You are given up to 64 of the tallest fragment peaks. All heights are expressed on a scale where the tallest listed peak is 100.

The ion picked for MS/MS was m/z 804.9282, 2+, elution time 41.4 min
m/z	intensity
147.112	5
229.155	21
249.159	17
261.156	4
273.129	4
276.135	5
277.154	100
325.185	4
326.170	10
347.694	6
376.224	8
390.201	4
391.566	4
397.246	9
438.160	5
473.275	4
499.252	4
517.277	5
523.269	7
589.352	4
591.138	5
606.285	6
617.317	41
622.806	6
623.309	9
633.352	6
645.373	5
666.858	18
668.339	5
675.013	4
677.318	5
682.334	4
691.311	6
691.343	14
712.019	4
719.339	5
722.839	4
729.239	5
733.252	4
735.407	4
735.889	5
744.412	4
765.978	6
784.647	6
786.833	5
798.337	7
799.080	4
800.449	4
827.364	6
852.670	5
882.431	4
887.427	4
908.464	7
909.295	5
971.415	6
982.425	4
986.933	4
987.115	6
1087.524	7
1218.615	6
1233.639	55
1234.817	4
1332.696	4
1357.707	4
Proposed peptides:
  YLVPDLVQEYIEK	confident
Chemical formula: C76H117N15O23; Mass error: -1.8 ppm; Explained intensity: 49%; Backbone bonds with an ion: 6 of 12; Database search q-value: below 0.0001; Neutral mass: 1607.842 Da; Order not shown by the fragments: Y1-L2, D5-L6, Q8-E12
Peak assignments: 147.112: y(1) +K, 908.464: y(7), 1233.639: y(10) +PDL, 617.317: y(10) 2+, 1332.696: y(11) +V, 666.858: y(11) 2+, 277.154: b(2) +YL, 376.224: b(3) +V, 473.275: b(4) +P, 800.449: b(7) +DLV, 249.159: a(2), 326.170: int(PDL), 682.334: int(PDLVQE)

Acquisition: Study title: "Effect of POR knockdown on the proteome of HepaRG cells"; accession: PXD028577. The sample under study is from Homo sapiens. Conditions of this sample: strain: HepaRG; material: differentiated HepaRG cells. Digest: trypsin. Measurements were performed with 6550 iFunnel Q-TOF LC/MS as the instrument.